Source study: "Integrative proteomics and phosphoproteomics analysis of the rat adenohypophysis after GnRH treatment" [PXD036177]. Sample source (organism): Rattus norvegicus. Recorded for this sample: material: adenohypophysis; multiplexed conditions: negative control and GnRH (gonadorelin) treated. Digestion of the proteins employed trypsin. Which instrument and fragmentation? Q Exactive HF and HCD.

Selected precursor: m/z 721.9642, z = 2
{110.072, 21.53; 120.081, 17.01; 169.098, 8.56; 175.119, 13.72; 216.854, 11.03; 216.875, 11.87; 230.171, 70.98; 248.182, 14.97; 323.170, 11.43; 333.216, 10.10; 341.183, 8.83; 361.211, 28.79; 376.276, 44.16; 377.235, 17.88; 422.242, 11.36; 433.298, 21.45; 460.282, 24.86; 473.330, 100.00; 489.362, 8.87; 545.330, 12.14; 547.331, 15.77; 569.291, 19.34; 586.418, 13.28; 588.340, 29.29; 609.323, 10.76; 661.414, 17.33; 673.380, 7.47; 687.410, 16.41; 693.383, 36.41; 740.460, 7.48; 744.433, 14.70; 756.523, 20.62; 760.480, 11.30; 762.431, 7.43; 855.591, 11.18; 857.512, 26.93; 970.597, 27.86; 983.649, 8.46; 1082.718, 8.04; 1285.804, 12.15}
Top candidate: [TMT6plex]-MVQVGLLPK[TMT6plex], firm, 99%
Molecular formula: C61[13C]8H121N13[15N]2O15S
Calculated mass: 1441.9096 Da
Error: +2.9 ppm
Intensity explained: 58%
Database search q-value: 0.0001
Observed mass: 1441.914 Da
Residues the ladder does not order: none
Peak annotations: 230.17 [cleaved tag], 333.22 [a1], 361.21 [b1], 376.28 [y1], 460.28 [b2], 473.33 [y2], 586.42 [y3], 588.34 [b3], 687.41 [b4], 744.43 [b5], 756.52 [y5], 855.59 [y6], 857.51 [b6], 970.60 [b7], 983.65 [y7], 1082.72 [y8]